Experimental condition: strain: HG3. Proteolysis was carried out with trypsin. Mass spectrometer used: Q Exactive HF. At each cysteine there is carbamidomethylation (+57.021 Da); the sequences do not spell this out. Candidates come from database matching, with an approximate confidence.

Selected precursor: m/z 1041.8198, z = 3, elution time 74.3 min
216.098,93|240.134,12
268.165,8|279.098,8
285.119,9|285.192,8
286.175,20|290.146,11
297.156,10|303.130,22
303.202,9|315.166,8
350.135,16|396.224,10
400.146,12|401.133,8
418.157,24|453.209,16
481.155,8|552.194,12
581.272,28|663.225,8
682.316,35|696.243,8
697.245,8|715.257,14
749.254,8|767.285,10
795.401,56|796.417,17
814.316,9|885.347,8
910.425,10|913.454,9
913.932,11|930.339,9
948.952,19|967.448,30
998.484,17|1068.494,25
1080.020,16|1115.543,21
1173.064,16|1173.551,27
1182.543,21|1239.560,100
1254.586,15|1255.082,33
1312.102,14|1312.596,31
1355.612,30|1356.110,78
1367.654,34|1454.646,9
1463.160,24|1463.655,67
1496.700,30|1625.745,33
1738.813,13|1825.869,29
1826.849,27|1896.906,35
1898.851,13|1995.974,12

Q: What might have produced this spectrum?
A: {"VVSQSDYDAYVASLEEKGNTGDITGAYDR": "very high"}

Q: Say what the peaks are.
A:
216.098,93 int SQ|240.134,12 unknown
268.165,8 b3-H2O|279.098,8 int DY
285.119,9 int SQS-H2O|285.192,8 unknown
286.175,20 b3|290.146,11 y2
297.156,10 int VSQ-H2O|303.130,22 int SQS
303.202,9 unknown|315.166,8 int VSQ
350.135,16 int YDA|396.224,10 b4-H2O
400.146,12 unknown|401.133,8 unknown
418.157,24 int SQSD|453.209,16 y3
481.155,8 int SDYD|552.194,12 unknown
581.272,28 y5|663.225,8 unknown
682.316,35 y6|696.243,8 unknown
697.245,8 unknown|715.257,14 unknown
749.254,8 unknown|767.285,10 unknown
795.401,56 y7|796.417,17 unknown
814.316,9 unknown|885.347,8 unknown
910.425,10 y8|913.454,9 unknown
913.932,11 unknown|930.339,9 unknown
948.952,19 y18 2+|967.448,30 y9
998.484,17 y19 2+|1068.494,25 y10
1080.020,16 y20 2+|1115.543,21 y21 2+
1173.064,16 y22 2+|1173.551,27 unknown
1182.543,21 y11|1239.560,100 y12
1254.586,15 y23 2+|1255.082,33 y23 2+ M+1
1312.102,14 y24 2+|1312.596,31 y24 2+ M+1
1355.612,30 y25 2+|1356.110,78 y25 2+ M+1
1367.654,34 y13|1454.646,9 y27-NH3 2+
1463.160,24 y27 2+|1463.655,67 y27 2+ M+1
1496.700,30 y14|1625.745,33 y15
1738.813,13 y16|1825.869,29 y17
1826.849,27 unknown|1896.906,35 y18
1898.851,13 unknown|1995.974,12 y19

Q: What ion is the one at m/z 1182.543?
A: m/z 1182.543 = y11; the last 11 residues (NTGDITGAYDR), charge 1+.

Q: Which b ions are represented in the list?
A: b3.

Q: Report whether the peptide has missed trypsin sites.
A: Yes, 1; the enzyme did not cut after K17.

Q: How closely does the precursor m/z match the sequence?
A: Referenced to the computed m/z of 1041.8178, the error is +1.9 ppm.